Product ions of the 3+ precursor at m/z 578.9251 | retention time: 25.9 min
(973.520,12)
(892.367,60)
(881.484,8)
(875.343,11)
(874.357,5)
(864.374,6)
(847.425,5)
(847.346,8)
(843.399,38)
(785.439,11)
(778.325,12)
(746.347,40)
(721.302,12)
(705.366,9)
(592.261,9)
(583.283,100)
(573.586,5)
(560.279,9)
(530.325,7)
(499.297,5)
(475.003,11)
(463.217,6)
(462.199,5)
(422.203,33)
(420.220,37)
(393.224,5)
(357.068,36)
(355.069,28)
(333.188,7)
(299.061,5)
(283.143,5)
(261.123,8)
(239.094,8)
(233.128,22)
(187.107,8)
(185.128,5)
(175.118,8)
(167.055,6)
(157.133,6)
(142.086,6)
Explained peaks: y(1) at 175.118, y(3) at 333.188, y(4) at 420.220, y(5) at 583.283, y(6) at 746.347, y(7) at 843.399, y(7)^2+ at 422.203, b(3) at 463.217, b(4) at 592.261, b(5) at 721.302, b(6) at 778.325, b(7) at 892.367, y(5)-18^2+ at 283.143, b(7)-18 at 874.357, b(7)-17 at 875.343, a(7) at 864.374, internal PY-28 at 233.128, internal PY at 261.123
Interpretation: K(+58.01)FEEEGNPYYSSAR - 75%
Precursor neutral mass: 1733.753 Da

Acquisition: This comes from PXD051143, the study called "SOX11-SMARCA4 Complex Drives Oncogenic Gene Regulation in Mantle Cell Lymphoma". In terms of species, the sample is from Homo sapiens. Digest: trypsin. MS2 spectra: HCD, acquired on Orbitrap Fusion Lumos.